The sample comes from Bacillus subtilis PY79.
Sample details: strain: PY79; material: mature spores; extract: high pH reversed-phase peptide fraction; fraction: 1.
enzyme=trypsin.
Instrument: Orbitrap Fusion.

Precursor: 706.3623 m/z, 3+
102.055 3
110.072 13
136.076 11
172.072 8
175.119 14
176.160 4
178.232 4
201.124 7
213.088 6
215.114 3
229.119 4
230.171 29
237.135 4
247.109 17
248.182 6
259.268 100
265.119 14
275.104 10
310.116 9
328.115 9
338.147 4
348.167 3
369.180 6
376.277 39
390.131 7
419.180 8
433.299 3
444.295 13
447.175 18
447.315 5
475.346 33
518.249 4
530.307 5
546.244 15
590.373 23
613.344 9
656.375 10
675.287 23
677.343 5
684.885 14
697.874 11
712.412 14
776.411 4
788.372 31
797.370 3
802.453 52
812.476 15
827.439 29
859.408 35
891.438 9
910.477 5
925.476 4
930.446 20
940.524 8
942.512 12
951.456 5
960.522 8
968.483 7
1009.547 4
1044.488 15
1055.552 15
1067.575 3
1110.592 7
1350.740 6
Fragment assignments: 376.277: y1+ +K(tmt) | 475.346: y2+ +V | 590.373: y3+ +D | 802.453: y5+ +PD | 960.522: y7+ +GT | 310.116: b3+ +DGH | 447.175: b4+ +H | 546.244: b5+ +V | 675.287: b6+ +E | 338.147: b6++ | 788.372: b7+ +L | 859.408: b8+ +A | 930.446: b9+ +A | 1044.488: b10+ +N | 942.512: y7-H2O+ | 419.180: a4+ | 518.249: a5+ | 201.124: int(VE-CO) | 213.088: int(PD) | 229.119: int(VE) | 237.135: int(HV) | 328.115: int(PDD) | 102.055: Imm-E | 110.072: Imm-H | 230.171: tag ion
Likeliest peptide: DGHHVELAANIGTPDDVK(tmt) (0.99)
PTMs: a TMT 6/10/11-plex tag on K18
Bond coverage: 13 of 17
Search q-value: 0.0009
From protein: Phosphoenolpyruvate-protein phosphotransferase (ptsI, P08838)
Species: Bacillus subtilis
Neutral mass: 2116.065 Da